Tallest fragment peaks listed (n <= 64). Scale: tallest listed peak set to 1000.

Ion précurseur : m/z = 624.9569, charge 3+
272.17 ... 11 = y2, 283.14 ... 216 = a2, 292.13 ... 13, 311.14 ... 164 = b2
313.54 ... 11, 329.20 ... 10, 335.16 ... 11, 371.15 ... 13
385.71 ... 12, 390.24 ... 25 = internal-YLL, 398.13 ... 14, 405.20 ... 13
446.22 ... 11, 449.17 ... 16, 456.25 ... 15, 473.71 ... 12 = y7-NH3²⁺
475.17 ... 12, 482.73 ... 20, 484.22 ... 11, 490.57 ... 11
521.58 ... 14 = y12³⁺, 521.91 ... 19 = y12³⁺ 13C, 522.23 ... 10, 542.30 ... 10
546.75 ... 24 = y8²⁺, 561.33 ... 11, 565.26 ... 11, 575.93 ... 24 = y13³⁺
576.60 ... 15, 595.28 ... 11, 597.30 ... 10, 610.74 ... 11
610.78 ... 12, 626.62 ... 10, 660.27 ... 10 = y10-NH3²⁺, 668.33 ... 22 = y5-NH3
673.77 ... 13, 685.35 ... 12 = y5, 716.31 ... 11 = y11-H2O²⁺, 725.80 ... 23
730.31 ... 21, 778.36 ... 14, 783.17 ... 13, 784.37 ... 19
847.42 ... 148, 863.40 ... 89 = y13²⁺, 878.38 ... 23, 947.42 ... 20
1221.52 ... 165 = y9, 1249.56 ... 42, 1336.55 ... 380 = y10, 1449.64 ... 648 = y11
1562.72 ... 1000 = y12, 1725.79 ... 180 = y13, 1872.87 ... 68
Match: FYLLDEEDYPC[Carbamidomethyl]RPR
Confidence: confident
Modifications: carbamidomethylation on C11
Chemical formula: C84H121N21O26S
Monoisotopic mass: 1871.8512 Da
Precursor error: -1.3 ppm
Explained intensity: 81%
Backbone bonds with an ion: 8 of 13
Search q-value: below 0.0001
Measured neutral mass: 1871.849 Da
Residues the ladder does not order: E7-Y9, P10-R12, P13-R14

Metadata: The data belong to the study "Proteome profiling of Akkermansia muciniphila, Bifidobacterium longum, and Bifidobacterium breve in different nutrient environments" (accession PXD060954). organism=Akkermansia muciniphila ATCC BAA-835. Protein digestion was performed with trypsin. MS instrument: timsTOF Pro.